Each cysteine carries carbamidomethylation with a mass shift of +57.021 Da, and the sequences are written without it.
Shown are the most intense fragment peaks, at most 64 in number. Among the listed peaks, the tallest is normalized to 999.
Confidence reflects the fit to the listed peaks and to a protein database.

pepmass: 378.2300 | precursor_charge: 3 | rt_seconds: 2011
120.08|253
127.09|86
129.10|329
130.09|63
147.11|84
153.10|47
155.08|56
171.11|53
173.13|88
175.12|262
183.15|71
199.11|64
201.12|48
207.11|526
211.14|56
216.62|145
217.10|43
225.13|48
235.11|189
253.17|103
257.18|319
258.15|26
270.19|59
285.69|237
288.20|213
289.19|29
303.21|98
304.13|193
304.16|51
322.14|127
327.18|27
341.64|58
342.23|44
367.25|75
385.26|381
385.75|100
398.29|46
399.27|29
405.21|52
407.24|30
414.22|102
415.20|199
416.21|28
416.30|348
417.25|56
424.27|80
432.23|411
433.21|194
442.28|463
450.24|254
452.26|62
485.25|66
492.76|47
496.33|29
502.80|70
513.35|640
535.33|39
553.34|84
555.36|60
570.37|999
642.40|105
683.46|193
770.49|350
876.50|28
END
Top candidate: KSFSLGPLRK
Confidence in the match: fairly high, 90%
Alternative assignments: none found
Molecular formula: C52H89N15O13 | Monoisotopic mass: 1131.6764 Da | From protein: Interferon-induced protein with tetratricopeptide repeats 5 (IFIT5, Q13325) | Residues: 197-206
Annotation:
* 570.37 = y5
* 513.35 = y4
* 207.11 = SF-CO internal
* 432.23 = b4-H2O
* 770.49 = y7
* 416.30 = y3
* 129.10 = y1-H2O
* 257.18 = y4++
* 450.24 = b4
* 120.08 = Imm-F
* 285.69 = y5++
* 433.21 = b4-NH3
* 683.46 = y6
* 304.13 = SFS-H2O internal
* 235.11 = SF internal
* 216.62 = b4-H2O++
* 322.14 = SFS internal
* 385.75 = y7++
* 303.21 = y2
* 173.13 = SL-CO internal
* 127.09 = GP-CO internal
* 147.11 = y1
* 553.34 = y5-NH3
* 424.27 = GPLR internal
* 367.25 = PLR internal
* 183.15 = PL-CO internal
* 502.80 = y9++
* 199.11 = b2-NH3
* 130.09 = y1-NH3
* 270.19 = LR internal
* 155.08 = GP internal
* 211.14 = PL internal
* 171.11 = LG internal
* 405.21 = FSLG internal
* 201.12 = SL internal
* 398.29 = y3-H2O
* 342.23 = y6++
* 217.10 = SF-H2O internal
* 399.27 = y3-NH3
* 496.33 = y4-NH3
* 258.15 = SLG internal

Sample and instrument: Sample species: Homo sapiens. Frag. method: HCD.